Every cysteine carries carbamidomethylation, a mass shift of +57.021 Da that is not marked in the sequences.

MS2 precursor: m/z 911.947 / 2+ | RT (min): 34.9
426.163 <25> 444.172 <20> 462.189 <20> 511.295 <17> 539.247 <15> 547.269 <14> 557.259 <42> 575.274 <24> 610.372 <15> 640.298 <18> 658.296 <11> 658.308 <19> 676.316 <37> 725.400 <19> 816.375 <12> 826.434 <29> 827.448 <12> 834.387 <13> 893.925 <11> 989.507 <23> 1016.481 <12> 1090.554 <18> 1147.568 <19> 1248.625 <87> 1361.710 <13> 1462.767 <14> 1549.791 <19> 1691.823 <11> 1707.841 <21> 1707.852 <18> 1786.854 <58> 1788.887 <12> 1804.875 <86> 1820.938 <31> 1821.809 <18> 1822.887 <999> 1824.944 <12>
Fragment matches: 1822.887: prec | 1248.625: y11 | 557.259: b6-H2O | 676.316: b7 | 826.434: y7 | 575.274: b6 | 989.507: y8 | 462.189: b5 | 444.172: b5-H2O | 725.400: y6 | 1147.568: y10 | 1549.791: y14 | 658.308: b7-H2O | 1090.554: y9 | 1707.852: y16 | 511.295: y4 | 610.372: y5 | 1462.767: y13 | 547.269: a6 | 1361.710: y12 | 834.387: b9 | 816.375: b9-H2O
Plausible peptides:
- N[+0.9840]GTSTITGTYTDVNHKL | very high, 98%
Chemical formula: C77H123N21O30 | Monoisotopic mass: 1821.8745 Da | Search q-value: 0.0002 | Neutral mass: 1821.879 Da | Residues whose order the peaks leave open: G2-T3, N14-L17

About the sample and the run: Species: Chryseobacterium nematophagum. Recorded for this sample: material: culture supernatant (secreted proteins); time: overnight culture; extract: TCA precipitation. Peptides were generated by digestion with trypsin. The spectra were recorded on timsTOF HT.